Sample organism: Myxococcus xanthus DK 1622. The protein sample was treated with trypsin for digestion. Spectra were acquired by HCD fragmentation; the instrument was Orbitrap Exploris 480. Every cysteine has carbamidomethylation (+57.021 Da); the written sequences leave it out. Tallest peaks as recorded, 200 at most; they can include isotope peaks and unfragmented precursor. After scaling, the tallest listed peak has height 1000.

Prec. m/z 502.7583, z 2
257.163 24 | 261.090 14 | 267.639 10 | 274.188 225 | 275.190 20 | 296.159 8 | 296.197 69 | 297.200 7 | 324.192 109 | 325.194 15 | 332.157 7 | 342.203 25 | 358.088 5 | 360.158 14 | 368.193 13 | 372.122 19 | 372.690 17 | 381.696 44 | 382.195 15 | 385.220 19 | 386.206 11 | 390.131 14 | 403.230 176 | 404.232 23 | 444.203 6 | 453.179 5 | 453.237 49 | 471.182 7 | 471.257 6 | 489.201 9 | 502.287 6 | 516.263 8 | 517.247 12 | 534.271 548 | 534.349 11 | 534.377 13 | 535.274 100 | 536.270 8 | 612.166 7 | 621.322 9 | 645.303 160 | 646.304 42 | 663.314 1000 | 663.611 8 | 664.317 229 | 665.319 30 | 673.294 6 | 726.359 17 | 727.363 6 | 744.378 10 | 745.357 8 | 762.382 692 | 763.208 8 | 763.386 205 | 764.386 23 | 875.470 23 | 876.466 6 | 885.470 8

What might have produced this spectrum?
* ELVEMEVR (99%)

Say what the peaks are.
257.163 y2-NH3, 261.090 internal EM, 267.639 y4²⁺, 274.188 y2, 275.190 y2 13C, 324.192 b3-H2O, 325.194 b3-H2O 13C, 332.157 y5²⁺, 342.203 b3, 360.158 internal VEM, 372.122 internal EME-H2O, 372.690 y6-H2O²⁺, 381.696 y6²⁺, 382.195 y6²⁺ 13C, 385.220 y3-H2O, 386.206 y3-NH3, 390.131 internal EME, 403.230 y3, 404.232 y3 13C, 453.237 b4-H2O, 489.201 internal VEME, 516.263 y4-H2O, 517.247 y4-NH3, 534.271 y4, 535.274 y4 13C, 645.303 y5-H2O, 646.304 y5-H2O 13C, 663.314 y5, 664.317 y5 13C, 665.319 y5 13C2, 744.378 y6-H2O, 745.357 y6-NH3, 762.382 y6, 763.386 y6 13C, 764.386 y6 13C2, 875.470 y7, 876.466 y7 13C

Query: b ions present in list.
b3.

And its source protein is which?
Elongation factor Tu 2 (tuf2, Q1D776), residues 148 to 155; the same sequence is also encoded elsewhere (other genes: 1).

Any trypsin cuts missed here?
No.

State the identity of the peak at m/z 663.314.
m/z 663.314 represents y5, namely the last 5 residues (EMEVR), charge 1+.